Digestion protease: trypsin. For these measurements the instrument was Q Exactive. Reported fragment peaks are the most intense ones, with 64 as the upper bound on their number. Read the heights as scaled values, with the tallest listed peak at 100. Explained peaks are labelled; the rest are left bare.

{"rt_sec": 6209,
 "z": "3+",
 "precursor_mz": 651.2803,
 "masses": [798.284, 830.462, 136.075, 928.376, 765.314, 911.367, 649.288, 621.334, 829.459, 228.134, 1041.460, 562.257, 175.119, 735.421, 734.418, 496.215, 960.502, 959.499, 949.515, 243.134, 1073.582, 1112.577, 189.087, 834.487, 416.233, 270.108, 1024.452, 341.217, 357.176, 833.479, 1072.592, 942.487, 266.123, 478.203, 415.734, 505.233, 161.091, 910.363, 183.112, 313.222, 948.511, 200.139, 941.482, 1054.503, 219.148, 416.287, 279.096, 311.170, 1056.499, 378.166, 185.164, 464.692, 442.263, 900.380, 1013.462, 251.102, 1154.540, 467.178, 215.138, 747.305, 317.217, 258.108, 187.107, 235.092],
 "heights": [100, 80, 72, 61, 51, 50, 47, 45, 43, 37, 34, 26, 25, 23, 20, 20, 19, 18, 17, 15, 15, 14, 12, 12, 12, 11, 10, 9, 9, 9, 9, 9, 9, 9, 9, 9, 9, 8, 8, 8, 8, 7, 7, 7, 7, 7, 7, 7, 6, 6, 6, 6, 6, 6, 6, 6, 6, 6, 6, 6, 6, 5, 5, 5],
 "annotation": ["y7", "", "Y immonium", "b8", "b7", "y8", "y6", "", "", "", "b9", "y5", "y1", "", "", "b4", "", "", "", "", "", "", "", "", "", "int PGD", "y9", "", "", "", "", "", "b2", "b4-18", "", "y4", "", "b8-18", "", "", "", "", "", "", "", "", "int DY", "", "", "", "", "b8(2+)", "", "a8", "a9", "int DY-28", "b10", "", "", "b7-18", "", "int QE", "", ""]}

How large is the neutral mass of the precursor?
Mass (neutral) 1950.819 Da, computed as (m/z − 1.00728) × 3.

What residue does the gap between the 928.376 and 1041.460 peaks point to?
The residue mass of leucine or isoleucine (L/I) is 113.084, which matches the gap of 113.084.

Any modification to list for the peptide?
Yes. Reportable: methylthio (MMTS) blocking on C11.

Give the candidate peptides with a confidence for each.
HQETPGDYLLC(+45.99)SGSQDR (prob. 0.99)
Probably mixed in: TSYDVLPVSYR, charge 2, m/z 650.33; its peaks: b2 189.087, b4 467.178, y5 621.334, y6 734.418, y8 948.511